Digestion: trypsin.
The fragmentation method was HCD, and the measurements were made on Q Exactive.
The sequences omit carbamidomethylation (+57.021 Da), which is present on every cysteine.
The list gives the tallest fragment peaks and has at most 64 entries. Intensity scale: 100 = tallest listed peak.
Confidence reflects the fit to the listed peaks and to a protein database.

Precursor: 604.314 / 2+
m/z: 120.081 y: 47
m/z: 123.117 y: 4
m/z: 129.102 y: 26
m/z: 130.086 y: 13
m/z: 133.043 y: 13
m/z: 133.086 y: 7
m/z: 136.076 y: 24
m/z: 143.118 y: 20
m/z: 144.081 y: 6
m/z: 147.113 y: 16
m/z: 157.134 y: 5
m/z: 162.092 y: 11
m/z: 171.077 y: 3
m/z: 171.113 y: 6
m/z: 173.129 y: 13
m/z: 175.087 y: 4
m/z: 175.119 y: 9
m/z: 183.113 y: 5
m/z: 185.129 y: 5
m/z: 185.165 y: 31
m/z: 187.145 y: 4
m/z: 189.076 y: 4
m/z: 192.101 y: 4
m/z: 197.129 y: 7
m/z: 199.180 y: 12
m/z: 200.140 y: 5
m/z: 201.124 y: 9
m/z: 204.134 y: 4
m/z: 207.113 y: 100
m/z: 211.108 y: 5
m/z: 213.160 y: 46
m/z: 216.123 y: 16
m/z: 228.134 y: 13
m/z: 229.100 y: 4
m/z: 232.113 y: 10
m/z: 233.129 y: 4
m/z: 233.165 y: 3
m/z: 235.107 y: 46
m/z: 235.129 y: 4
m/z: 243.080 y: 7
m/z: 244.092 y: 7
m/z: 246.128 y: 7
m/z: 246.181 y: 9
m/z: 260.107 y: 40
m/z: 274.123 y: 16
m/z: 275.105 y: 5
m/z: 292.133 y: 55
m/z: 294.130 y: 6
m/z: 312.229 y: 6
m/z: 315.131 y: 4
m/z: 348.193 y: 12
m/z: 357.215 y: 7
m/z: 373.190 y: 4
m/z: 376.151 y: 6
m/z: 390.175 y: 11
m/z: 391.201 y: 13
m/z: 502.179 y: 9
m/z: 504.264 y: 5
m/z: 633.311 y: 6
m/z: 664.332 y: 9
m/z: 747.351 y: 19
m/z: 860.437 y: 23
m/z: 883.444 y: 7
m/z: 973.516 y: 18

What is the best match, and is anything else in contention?
SFLLNEEEVK
Posterior probability: 99%
Other possibilities: -

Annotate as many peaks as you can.
120.081 = imm. F | 129.102 = y1-H2O | 130.086 = y1-NH3 | 147.113 = y1 | 207.113 = a2 | 235.107 = b2 | 246.181 = y2 | 348.193 = b3 | 357.215 = y3-H2O | 502.179 = internal NEEE | 504.264 = y4 | 633.311 = y5 | 747.351 = y6 | 860.437 = y7 | 973.516 = y8

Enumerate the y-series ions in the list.
y1, y2, y4, y5, y6, y7 and y8.

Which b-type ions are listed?
b2 and b3.

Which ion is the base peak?
The signal at m/z 207.113 is annotated a2: the first 2 residues (SF), charge 1+, minus CO.